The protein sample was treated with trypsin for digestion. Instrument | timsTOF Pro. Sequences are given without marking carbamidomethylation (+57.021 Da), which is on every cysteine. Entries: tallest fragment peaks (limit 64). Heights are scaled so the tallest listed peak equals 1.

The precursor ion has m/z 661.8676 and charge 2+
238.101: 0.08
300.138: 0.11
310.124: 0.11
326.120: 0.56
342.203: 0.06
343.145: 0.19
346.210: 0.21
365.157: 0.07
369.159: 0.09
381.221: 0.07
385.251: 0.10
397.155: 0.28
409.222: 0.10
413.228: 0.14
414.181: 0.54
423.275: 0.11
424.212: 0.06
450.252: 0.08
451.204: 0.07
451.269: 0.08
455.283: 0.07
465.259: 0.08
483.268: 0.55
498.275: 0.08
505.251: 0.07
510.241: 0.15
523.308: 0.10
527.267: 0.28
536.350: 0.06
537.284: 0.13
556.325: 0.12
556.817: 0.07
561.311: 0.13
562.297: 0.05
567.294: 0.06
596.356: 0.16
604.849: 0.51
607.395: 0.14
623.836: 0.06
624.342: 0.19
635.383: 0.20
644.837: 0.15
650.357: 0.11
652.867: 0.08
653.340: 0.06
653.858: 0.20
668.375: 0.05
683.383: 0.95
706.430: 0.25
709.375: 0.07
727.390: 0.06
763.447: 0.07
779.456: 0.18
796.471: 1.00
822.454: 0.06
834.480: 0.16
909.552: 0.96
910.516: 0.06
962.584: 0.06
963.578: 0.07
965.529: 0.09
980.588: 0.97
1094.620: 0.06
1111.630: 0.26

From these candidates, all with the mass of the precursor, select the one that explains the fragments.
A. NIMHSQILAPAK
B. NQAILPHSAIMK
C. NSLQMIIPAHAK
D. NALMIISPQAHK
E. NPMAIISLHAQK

NPMAIISLHAQK, choice E. Matches (b and y ions) = 1 for A, 1 for B, 2 for C, 2 for D and 15 for E.

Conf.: 99%
Assigned peaks: internal-PMA at 300.138, b3-NH3 at 326.120, b3 at 343.145, y3 at 346.210, b4-NH3 at 397.155, internal-SLHA at 409.222, b4 at 414.181, internal-ISLH at 451.269, y8^2 at 455.283, y4-H2O at 465.259, y4 at 483.268, b5-NH3 at 510.241, b5 at 527.267, y10^2 at 556.325, y5 at 596.356, y11^2 at 604.849, precursor-H2O^2 at 652.867, y6 at 683.383, b7-H2O at 709.375, b7 at 727.390, y7-NH3 at 779.456, y7 at 796.471, b8-H2O at 822.454, y8 at 909.552, y9-H2O at 962.584, y9-NH3 at 963.578, y9 at 980.588, y10-NH3 at 1094.620, y10 at 1111.630